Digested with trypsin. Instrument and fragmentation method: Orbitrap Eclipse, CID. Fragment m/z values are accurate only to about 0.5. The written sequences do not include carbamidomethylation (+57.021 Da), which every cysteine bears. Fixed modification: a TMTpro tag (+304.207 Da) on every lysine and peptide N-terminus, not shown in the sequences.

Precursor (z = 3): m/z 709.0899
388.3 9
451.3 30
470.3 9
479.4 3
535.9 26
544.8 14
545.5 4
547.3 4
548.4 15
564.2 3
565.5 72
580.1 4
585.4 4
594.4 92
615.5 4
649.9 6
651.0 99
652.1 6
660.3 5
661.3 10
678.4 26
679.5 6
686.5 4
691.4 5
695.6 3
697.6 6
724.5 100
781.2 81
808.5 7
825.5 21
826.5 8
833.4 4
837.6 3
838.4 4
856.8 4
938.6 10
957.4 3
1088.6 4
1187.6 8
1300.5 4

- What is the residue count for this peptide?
  A total of 13 residues.

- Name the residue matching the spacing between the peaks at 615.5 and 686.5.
  Measured gap 71.0 versus residue mass 71.0: a match to alanine (A).

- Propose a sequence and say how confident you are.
  YFATTSIVLFLNK
How sure: very strong

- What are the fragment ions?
  451.3: y1
565.5: y2
678.4: y3
825.5: y4
938.6: y5
470.3: y5 2+
615.5: b2
686.5: b3
1088.6: b7
544.8: b7 2+
1187.6: b8
594.4: b8 2+
651.0: b9 2+
724.5: b10 2+
781.2: b11 2+
547.3: y2-H2O
548.4: y2-NH3
808.5: y4-NH3
957.4: b6-H2O
479.4: b6-H2O 2+
535.9: b7-H2O 2+
585.4: b8-H2O 2+
679.5: y3 M+1
826.5: y4 M+1

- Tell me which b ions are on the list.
  b2, b3, b7, b8, b9, b10 and b11.

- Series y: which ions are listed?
  y1, y2, y3, y4 and y5.

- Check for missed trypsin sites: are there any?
  No site was missed.